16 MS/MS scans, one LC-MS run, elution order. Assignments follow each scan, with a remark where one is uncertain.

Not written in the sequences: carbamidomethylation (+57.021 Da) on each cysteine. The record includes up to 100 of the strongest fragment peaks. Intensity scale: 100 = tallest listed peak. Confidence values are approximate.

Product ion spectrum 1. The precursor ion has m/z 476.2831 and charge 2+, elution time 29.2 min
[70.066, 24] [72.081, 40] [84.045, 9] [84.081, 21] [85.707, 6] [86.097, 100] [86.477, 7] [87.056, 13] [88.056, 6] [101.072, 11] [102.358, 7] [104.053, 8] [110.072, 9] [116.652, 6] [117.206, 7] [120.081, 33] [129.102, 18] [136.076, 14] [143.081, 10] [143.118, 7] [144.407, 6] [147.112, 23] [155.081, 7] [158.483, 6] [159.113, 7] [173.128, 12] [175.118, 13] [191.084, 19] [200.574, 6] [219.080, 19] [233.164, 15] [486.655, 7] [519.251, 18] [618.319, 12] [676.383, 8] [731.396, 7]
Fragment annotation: no assignments
Rank 1: unassigned

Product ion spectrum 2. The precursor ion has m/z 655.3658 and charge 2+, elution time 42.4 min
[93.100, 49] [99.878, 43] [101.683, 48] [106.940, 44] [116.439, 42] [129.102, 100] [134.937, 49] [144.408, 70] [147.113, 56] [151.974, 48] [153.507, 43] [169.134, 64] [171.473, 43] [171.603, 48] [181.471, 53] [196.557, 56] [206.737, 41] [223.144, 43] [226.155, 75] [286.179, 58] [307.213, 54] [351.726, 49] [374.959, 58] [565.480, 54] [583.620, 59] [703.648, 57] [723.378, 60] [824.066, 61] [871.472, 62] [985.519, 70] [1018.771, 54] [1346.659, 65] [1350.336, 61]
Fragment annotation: [(723.378, "y6"), (985.519, "y8"), (226.155, "b2"), (307.213, "b3-H2O")]
Rank 1: KPVYVYQISGR
Match confidence: fair, 70%

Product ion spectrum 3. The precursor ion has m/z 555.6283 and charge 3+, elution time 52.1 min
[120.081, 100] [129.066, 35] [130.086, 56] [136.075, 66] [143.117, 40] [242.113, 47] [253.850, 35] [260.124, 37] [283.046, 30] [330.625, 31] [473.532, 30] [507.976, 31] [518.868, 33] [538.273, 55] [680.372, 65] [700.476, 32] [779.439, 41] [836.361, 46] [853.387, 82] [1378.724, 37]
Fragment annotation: [(538.273, "y4"), (853.387, "y7"), (260.124, "b3"), (836.361, "y7-NH3"), (242.113, "b3-H2O")]
Rank 1: TTGLVGLAVSNNPHER
Match confidence: tentative, 60%

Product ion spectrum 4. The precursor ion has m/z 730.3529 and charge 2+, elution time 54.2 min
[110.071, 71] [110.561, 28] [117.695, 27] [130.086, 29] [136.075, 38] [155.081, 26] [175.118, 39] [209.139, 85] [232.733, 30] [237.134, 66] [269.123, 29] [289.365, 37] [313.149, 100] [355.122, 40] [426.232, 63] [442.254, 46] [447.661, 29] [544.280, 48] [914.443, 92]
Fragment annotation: no assignments
Rank 1: unidentified

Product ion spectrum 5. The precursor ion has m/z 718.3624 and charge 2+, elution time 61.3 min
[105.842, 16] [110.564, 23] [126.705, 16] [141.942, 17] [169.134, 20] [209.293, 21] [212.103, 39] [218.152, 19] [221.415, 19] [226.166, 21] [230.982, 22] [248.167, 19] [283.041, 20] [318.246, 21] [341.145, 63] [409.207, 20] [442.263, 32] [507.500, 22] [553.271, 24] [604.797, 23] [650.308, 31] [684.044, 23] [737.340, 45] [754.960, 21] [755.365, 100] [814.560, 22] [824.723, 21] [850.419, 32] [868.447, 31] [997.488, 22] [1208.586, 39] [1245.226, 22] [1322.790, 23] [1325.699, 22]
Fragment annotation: [(553.271, "y4"), (755.365, "y6"), (868.447, "y7"), (997.488, "y8"), (1208.586, "y10"), (604.797, "y10^2+"), (341.145, "int. PNE")]
Rank 1: LNPNEITTYTNR
Match confidence: good, 90%
PTMs: none
Molecular formula: C61H98N18O22

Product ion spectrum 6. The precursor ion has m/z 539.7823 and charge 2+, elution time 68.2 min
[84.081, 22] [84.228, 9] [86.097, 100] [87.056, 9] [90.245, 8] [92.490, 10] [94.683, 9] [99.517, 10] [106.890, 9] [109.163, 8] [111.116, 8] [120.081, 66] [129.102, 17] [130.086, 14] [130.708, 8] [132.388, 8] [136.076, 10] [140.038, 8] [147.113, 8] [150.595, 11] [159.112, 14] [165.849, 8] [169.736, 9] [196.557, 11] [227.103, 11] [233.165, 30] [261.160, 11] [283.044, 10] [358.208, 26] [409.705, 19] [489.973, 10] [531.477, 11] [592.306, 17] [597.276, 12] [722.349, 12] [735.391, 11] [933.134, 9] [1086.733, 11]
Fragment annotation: [(147.113, "y1"), (592.306, "y5"), (409.705, "y7^2+"), (261.160, "b2"), (358.208, "b3"), (129.102, "y1-H2O"), (130.086, "y1-NH3"), (233.165, "a2"), (227.103, "int. PE"), (84.081, "imm. K-NH3"), (86.097, "imm. L/I"), (87.056, "imm. N"), (120.081, "imm. F")]
Rank 1: IFPESFPNK
Match confidence: firm, 99%
PTMs: none
Molecular formula: C52H75N11O14

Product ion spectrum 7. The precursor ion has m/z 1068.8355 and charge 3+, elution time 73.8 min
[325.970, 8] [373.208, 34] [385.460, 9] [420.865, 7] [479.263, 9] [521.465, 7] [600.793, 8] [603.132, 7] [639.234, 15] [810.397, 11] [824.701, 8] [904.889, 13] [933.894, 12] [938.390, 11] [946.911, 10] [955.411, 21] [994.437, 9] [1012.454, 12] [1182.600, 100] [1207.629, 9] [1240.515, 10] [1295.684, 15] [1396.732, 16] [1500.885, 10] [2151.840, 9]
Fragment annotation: [(373.208, "y3"), (1182.600, "y11"), (1295.684, "y12"), (1396.732, "y13"), (639.234, "b6"), (938.390, "b9"), (1240.515, "b12"), (904.889, "b18^2+"), (955.411, "b19^2+"), (479.263, "int. PGPQV")]
Rank 1: [+42.0106]-ADDASHADLTNSVSGSTHTIPGPQVETTPEK
Match confidence: tentative, 60%

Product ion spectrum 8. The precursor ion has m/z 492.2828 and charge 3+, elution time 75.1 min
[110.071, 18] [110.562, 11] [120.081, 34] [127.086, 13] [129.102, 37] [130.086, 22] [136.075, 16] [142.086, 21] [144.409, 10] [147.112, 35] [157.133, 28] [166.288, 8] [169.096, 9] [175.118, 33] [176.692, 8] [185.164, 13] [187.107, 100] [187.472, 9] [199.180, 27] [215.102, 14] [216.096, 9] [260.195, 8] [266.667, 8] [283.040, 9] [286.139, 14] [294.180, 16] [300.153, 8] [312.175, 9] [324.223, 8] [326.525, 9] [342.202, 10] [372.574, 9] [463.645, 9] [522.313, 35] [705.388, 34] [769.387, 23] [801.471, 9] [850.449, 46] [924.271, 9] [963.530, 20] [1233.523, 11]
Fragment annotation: [(175.118, "y1"), (312.175, "y2"), (522.313, "y4"), (850.449, "y7"), (963.530, "y8"), (342.202, "b3"), (199.180, "a2"), (286.139, "int. DAV"), (300.153, "int. LDA"), (110.071, "imm. H")]
Rank 1: ILDAVIAQEPLHR
Match confidence: fair, 80%

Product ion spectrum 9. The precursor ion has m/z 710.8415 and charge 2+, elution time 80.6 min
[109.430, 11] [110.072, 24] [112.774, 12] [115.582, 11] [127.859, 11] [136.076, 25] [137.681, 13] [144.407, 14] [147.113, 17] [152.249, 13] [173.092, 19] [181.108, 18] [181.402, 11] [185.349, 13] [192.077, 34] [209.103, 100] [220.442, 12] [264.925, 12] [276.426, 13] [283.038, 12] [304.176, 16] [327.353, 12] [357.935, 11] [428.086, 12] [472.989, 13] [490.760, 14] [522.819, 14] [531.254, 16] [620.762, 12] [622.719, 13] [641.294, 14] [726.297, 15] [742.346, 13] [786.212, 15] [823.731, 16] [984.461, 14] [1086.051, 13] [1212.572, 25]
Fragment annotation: [(147.113, "y1"), (641.294, "y5"), (742.346, "y6"), (984.461, "y8"), (1212.572, "y10"), (209.103, "b2"), (304.176, "b3-H2O"), (181.108, "a2"), (110.072, "imm. H")]
Rank 1: AHLDIETFTMDK
Match confidence: good, 90%
PTMs: none
Molecular formula: C62H97N15O21S

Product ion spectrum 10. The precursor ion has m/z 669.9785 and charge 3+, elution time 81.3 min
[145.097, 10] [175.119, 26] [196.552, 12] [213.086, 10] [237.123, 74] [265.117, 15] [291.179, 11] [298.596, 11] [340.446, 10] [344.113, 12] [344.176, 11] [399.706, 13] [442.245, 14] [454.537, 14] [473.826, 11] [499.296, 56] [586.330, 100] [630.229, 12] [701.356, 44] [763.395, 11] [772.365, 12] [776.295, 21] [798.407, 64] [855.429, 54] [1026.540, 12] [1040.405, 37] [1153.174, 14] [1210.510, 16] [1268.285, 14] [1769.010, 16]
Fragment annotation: no assignments
Rank 1: no confident match

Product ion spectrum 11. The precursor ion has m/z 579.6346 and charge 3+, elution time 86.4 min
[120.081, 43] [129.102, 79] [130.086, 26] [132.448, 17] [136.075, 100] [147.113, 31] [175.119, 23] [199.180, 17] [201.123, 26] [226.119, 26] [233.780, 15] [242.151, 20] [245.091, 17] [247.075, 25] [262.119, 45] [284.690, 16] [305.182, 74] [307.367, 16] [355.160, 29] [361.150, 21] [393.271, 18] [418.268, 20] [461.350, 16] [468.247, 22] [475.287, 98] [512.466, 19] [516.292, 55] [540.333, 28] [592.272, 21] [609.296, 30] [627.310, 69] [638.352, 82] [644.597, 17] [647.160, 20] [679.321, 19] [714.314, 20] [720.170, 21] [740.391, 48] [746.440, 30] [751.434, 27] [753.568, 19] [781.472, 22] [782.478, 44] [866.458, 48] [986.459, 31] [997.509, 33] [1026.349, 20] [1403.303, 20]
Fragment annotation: [(147.113, "y1"), (305.182, "y3"), (418.268, "y4"), (475.287, "y5"), (638.352, "y6"), (751.434, "y7"), (866.458, "y8"), (997.509, "y9"), (627.310, "b6"), (740.391, "b7"), (986.459, "b9"), (129.102, "y1-H2O"), (130.086, "y1-NH3"), (201.123, "y2-NH3"), (609.296, "b6-H2O"), (226.119, "int. PQ"), (247.075, "int. MD"), (355.160, "int. PQE"), (468.247, "int. PQEL"), (714.314, "int. PQELMD"), (136.075, "imm. Y")]
Rank 1: SGKPQELMDLYGISAK
Match confidence: firm, 99%
PTMs: none
Molecular formula: C76H125N19O25S

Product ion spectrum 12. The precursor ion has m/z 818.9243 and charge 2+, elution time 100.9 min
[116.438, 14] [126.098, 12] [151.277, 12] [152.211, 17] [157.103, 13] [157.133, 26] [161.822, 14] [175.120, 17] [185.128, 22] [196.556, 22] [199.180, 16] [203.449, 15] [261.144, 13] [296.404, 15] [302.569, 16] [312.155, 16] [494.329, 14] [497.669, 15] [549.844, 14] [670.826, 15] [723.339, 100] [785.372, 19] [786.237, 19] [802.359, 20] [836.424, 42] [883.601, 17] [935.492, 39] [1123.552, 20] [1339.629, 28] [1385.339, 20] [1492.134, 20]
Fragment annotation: no assignments
Rank 1: none found

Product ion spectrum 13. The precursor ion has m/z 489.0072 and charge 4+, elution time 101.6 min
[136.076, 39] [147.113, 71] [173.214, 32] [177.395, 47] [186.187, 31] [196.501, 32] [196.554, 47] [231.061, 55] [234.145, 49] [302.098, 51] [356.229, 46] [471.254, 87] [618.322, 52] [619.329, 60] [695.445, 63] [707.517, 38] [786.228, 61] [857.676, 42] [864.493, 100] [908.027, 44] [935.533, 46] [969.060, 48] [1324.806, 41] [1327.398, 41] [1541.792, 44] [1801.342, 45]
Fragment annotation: [(147.113, "y1"), (234.145, "y2"), (864.493, "y7"), (935.533, "y8"), (356.229, "b3"), (471.254, "b4"), (618.322, "b5"), (302.098, "int. DDA")]
Rank 1: KLNDFVDDAAFIRDVSK
Match confidence: good, 90%
PTMs: none
Molecular formula: C87H137N23O28

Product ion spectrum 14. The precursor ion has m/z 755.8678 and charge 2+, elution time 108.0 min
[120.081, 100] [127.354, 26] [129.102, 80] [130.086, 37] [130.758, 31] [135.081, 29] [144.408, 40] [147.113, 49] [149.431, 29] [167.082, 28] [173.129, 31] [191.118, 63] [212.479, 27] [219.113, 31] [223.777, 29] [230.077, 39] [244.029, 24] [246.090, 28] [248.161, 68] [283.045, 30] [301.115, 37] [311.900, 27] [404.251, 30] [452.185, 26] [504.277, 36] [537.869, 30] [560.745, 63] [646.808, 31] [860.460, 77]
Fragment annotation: no assignments
Rank 1: unassigned

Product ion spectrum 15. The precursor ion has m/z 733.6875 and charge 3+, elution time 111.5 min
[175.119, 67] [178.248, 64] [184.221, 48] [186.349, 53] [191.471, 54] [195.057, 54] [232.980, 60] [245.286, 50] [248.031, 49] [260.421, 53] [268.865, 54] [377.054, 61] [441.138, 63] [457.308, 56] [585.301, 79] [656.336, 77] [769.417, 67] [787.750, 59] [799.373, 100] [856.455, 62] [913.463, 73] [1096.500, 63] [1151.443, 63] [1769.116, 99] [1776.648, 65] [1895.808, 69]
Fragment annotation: [(175.119, "y1"), (799.373, "y6"), (585.301, "b5"), (656.336, "b6"), (769.417, "b7"), (856.455, "b8"), (913.463, "b9")]
Rank 1: RDELAAISGPNEFAEFYNR
Match confidence: good, 90%
PTMs: none
Molecular formula: C97H143N27O32

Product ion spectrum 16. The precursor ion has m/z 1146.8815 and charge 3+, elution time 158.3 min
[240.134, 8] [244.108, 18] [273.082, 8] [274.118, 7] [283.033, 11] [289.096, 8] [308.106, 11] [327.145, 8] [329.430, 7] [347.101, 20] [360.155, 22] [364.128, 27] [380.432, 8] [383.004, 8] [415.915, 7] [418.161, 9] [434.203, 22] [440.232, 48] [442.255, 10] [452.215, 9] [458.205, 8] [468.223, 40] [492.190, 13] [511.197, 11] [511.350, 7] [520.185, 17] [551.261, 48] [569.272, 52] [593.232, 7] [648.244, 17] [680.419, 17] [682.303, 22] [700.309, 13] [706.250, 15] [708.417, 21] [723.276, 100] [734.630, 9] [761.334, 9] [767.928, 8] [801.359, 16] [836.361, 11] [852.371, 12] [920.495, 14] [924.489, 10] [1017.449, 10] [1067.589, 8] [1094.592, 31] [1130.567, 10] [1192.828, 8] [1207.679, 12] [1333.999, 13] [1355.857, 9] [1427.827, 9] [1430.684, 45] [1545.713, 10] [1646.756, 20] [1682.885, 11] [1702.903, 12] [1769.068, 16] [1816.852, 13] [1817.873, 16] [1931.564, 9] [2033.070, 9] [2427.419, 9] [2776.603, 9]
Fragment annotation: no assignments
Rank 1: unidentified

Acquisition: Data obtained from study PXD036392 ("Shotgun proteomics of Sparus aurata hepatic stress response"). The biological material was derived from Sparus aurata. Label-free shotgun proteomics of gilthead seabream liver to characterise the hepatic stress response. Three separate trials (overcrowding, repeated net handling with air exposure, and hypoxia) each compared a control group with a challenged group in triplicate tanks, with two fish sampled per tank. Liver proteins extracted in urea/thiourea/CHAPS, cleaned up, SP3 digestion with Trypsin/LysC; 500 ng peptides on nanoLC (50 cm C18 EASY-Spray) coupled to Q Exactive, positive-mode DDA top-10 HCD, label-free. The sample: material: liver; trial: overcrowding; time: 54 days. The peptides come from proteins digested with trypsin. Acquisition was done on Q Exactive.